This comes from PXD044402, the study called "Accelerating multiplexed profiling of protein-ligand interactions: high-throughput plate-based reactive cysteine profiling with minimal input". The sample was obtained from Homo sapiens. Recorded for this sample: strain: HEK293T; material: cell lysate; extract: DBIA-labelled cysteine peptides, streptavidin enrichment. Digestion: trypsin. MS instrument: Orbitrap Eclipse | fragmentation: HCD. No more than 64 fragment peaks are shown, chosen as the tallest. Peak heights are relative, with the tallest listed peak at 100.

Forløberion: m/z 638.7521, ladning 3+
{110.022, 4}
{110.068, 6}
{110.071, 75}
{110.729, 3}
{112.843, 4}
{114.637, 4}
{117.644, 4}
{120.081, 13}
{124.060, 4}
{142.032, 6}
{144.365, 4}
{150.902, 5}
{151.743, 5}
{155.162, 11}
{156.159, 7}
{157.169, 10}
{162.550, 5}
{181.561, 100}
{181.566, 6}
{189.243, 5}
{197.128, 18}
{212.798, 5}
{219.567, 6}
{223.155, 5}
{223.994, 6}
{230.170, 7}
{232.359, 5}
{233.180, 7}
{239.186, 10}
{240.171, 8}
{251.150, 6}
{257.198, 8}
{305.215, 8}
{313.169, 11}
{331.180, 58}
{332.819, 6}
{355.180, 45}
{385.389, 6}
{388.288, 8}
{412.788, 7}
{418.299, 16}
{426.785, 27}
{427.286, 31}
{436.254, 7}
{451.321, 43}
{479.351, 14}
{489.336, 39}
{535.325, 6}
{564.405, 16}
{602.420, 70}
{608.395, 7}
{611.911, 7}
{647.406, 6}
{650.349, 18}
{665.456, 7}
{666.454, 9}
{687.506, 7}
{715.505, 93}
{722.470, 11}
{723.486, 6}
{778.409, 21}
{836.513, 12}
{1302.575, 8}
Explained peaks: y1 +K[+304.2071] at 451.32, y2 +I at 564.41, y3 +T at 665.46, y4 +G at 722.47, y5 +N at 836.51, b1 +[+304.2071]-L at 418.30, b2 +A at 489.34, b3 +I at 602.42, b4 +L at 715.51, b5(2+) +H at 426.79, a4 at 687.51, int. LH-CO at 223.16, int. LH at 251.15, immonium H at 110.07, cleaved tag at 305.22
Peptide candidates:
#1 [+304.2071]-LAILHLINGTIK[+304.2071] (confidence 0.99)
Mods: a TMTpro tag on the N-terminus and a TMTpro tag on K12
Chemical formula: C77[13C]14H158N18[15N]4O21
Intensity explained: 43%
From protein: Protein virilizer homolog (VIRMA, Q69YN4)
Taxon: Homo sapiens
Observed mass: 1913.234 Da
Residues whose order the peaks leave open: none